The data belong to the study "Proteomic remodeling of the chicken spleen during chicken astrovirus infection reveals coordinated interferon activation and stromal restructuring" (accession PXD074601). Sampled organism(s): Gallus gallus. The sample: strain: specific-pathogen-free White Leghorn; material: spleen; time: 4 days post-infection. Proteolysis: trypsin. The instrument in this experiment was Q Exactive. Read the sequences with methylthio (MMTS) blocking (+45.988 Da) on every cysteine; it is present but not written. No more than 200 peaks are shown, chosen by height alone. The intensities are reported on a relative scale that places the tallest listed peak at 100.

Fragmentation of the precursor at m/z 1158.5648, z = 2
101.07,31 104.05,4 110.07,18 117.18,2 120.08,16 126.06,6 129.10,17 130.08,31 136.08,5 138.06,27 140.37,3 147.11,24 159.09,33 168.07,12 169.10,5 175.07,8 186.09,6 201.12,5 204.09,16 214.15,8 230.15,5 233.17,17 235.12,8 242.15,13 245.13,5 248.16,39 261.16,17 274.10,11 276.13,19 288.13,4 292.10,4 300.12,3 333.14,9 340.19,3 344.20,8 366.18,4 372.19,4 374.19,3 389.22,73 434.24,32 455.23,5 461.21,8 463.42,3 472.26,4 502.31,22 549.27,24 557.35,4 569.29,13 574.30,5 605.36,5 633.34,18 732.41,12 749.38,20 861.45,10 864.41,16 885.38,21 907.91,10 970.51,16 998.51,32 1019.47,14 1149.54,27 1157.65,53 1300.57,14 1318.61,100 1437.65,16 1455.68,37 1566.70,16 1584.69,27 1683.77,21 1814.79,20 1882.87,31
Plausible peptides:
1. LFQLMVEHPLEDDTVDWTK [0.99]
Modified residues: none
Formula: C105H158N24O33S
Theoretical neutral mass: 2315.1144 Da
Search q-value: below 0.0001
From protein: Lectin, mannose binding 2 (LMAN2, A0A8V0YDP4)
Location: 269-287
Taxon: Gallus gallus
Order not shown by the fragments: L1-F2, P9-D12, T14-V15
Labelled peaks: y1 147.11; y2 248.16; y3 434.24; y4 549.27; y6 749.38; y7 864.41; y11 1318.61; y12 1455.68; y13 1584.69; y14 1683.77; y15++ 907.91; b2 261.16; b3 389.22; b4 502.31; b5 633.34; b6 732.41; b7 861.45; b8 998.51; b16 1882.87; y1-H2O 129.10; y2-H2O 230.15; y12-H2O 1437.65; y13-H2O 1566.70; y17-H2O++ 1019.47; b3-NH3 372.19; a2 233.17; prec-H2O++ 1149.54; internal-TV 201.12; internal-QL-CO 214.15; internal-HP 235.12; internal-QL 242.15; internal-LM 245.13; internal-FQ 276.13; internal-WT 288.13; internal-PLE 340.19; internal-LMV 344.20; internal-VEH 366.18; internal-QLMV 472.26; imm(Q) 101.07; imm(M) 104.05; imm(H) 110.07; imm(F) 120.08; imm(W) 159.09